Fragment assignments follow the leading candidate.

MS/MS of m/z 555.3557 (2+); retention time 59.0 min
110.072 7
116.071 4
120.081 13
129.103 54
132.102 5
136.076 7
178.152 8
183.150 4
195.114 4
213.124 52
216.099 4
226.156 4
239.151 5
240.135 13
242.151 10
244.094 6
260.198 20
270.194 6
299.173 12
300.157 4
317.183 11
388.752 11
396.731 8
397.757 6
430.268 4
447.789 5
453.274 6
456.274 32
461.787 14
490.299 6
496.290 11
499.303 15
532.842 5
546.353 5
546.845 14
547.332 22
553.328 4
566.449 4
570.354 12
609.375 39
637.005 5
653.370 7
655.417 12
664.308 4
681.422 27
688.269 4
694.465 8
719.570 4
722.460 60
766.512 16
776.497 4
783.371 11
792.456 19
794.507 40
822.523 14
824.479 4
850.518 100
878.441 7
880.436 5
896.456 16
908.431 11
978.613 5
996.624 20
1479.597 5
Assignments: 132.102 is y1, 240.135 is b4-NH3^2, 260.198 is y2, 270.194 is b2, 453.274 is int(LEPL), 496.290 is b4, 546.353 is parent-H2O^2, 546.845 is parent-NH3^2, 609.375 is b5, 694.465 is a6, 722.460 is b6, 822.523 is a7, 850.518 is b7, 978.613 is b8
Sequence: RLEPLLQKL - strong, 90%; else PLRLELQKL - very weak, 10%
Formula: C51H92N14O13
Precursor error: +0.0 ppm
Share of listed intensity explained: 34%
Backbone bonds with an ion: 6 of 8
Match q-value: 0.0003
Protein: Modulator of apoptosis 1 (MOAP1, Q96BY2)
Location: 271-279
Species: Homo sapiens
Observed mass: 1108.697 Da
Further peaks fit a co-eluting peptide: RLWPKIQGL, charge 2, m/z 555.84; its peaks: 317.183 is y3, 430.268 is y4, 456.274 is b3, 553.328 is b4, 655.417 is y6, 681.422 is b5, 794.507 is b6

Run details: The sample was obtained from Homo sapiens. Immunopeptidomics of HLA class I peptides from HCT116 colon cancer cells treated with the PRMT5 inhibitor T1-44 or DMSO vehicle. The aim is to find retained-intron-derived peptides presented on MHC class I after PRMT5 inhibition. Take into account that no protease digestion was applied to these peptides. The experiment used Orbitrap Fusion Lumos as its mass spectrometer.